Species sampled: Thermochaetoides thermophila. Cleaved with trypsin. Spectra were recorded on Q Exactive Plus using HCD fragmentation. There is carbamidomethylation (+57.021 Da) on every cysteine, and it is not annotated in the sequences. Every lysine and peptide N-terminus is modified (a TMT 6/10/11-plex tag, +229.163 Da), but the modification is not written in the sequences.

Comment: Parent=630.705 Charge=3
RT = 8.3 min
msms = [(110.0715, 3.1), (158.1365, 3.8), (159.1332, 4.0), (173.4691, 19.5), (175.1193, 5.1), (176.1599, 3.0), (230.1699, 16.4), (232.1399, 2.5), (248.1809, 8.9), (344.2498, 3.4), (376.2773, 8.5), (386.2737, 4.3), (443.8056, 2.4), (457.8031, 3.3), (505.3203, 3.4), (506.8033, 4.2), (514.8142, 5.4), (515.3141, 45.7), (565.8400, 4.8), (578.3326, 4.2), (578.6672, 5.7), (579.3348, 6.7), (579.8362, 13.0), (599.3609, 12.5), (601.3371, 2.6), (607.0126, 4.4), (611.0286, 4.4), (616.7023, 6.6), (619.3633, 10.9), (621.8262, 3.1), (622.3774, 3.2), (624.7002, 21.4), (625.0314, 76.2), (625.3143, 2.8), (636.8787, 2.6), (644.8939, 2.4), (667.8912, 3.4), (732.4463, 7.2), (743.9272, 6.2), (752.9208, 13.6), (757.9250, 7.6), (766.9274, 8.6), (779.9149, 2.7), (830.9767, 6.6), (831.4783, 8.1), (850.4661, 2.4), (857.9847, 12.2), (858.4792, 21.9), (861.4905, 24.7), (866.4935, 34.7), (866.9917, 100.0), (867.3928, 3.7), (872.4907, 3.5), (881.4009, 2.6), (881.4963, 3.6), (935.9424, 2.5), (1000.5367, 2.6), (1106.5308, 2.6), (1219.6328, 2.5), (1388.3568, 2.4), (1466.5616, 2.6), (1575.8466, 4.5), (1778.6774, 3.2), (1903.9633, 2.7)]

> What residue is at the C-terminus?
Lysine [K].

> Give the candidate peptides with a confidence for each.
RGNKDEINEK [0.99]

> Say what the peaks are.
625.03 = parent-NH3+++ | 515.31 = b5++ | 861.49 = y5 | 624.70 = parent-H2O+++ | 230.17 = intact tag | 752.92 = y9++ | 579.84 = b6++ | 619.36 = y3 | 376.28 = y1 | 757.93 = b9++ | 732.45 = y4 | 743.93 = y9-H2O++ | 386.27 = b1 | 506.80 = b5-NH3++ | 505.32 = y2 | 457.80 = b4++

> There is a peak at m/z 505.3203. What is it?
The ion y2 gives the peak at m/z 505.3203; it corresponds to the last 2 residues (EK), charge 1+.

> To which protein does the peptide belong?
Alpha-keto ester reductase-like protein (CTHT_0006030, G0RYA8, Chaetomium thermophilum), residues 34 to 43.